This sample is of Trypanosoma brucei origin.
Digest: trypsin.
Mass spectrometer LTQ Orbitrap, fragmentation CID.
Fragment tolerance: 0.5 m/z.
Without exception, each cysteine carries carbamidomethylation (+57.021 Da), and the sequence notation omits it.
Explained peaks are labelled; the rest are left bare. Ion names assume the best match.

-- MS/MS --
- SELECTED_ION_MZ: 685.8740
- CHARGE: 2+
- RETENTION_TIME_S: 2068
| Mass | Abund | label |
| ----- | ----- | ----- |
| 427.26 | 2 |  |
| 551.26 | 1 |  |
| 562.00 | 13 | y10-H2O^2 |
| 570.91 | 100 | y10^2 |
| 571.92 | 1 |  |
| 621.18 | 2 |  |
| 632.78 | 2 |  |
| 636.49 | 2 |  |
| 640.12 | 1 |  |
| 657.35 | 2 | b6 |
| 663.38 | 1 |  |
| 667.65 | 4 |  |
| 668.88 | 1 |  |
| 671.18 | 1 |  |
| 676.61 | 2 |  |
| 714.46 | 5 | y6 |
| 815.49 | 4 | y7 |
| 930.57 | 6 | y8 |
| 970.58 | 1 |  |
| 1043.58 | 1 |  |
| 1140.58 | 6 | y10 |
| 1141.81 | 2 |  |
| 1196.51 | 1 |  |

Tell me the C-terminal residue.
R (arginine).

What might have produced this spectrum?
VMPLDTPTDILR [very strong, 99%]

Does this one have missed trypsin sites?
None present.

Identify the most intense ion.
m/z: 570.91 | Ion: y10^2 | Description: the last 10 residues (PLDTPTDILR), charge 2+

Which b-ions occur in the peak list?
b6.

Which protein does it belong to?
GMP synthase (glutamine-hydrolyzing) (Tb07.43M14.550, Q57V01), residues 38 to 49.